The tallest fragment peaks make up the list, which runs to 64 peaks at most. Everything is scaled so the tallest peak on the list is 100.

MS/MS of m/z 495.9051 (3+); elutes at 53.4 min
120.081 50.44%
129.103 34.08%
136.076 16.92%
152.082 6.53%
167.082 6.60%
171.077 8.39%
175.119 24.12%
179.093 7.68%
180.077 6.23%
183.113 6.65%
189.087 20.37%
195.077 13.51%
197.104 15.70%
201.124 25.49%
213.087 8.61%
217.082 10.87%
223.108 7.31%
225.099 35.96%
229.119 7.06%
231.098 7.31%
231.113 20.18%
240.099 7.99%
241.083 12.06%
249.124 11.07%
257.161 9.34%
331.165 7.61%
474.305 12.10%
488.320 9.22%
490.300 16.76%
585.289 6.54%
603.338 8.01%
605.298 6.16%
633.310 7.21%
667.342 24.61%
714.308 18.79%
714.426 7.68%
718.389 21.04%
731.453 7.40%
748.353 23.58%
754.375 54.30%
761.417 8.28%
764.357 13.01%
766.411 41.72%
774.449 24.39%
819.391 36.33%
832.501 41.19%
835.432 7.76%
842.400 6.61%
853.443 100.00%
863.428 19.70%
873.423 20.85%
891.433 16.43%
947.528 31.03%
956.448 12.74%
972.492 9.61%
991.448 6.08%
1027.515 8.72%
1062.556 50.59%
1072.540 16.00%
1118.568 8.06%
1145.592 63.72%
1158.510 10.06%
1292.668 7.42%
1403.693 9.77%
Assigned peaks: y10-CH4SO = 1145.592, y9 = 1062.556, Imm-F = 120.081, y7 = 832.501, y8 = 947.528, y1 = 175.119, a2 = 249.124, y4 = 488.320, y6-NH3 = 714.426, y11-CH4SO = 1292.668, y6 = 731.453, y10^2+ = 605.298
Peptide: EFM(ox)DDTSRSIIR [very high, 99%]
PTMs: oxidation on M3
Monoisotopic mass: 1484.6929 Da
Mass error: +0.4 ppm
Cleavages seen: 7 of 11
From protein: Small ribosomal subunit protein eS28 (RPS28, P62857)
Protein's organism: Homo sapiens
Stretches of unproven order: E1-F2, S7-R8, S9-I11
Likely co-fragmented peptide: VEVDSHAYSHRW, 3+, precursor 495.90. Ions: b2 = 229.119, y4 = 585.289, y5 = 748.353, y6 = 819.391, y7 = 956.448, y9 = 1158.510

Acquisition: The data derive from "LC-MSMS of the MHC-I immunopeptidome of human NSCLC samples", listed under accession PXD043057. The specimen is from Homo sapiens. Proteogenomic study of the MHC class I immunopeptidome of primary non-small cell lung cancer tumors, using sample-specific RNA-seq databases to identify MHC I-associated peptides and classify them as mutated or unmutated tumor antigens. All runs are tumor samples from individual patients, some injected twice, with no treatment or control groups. Sample details: material: lung tumor tissue; clinical group: non-small cell lung carcinoma; extract: MHC class I immunoprecipitation (W6/32), eluted peptides. The peptides were not produced by a protease digestion step. Acquisition was done on orbitrap.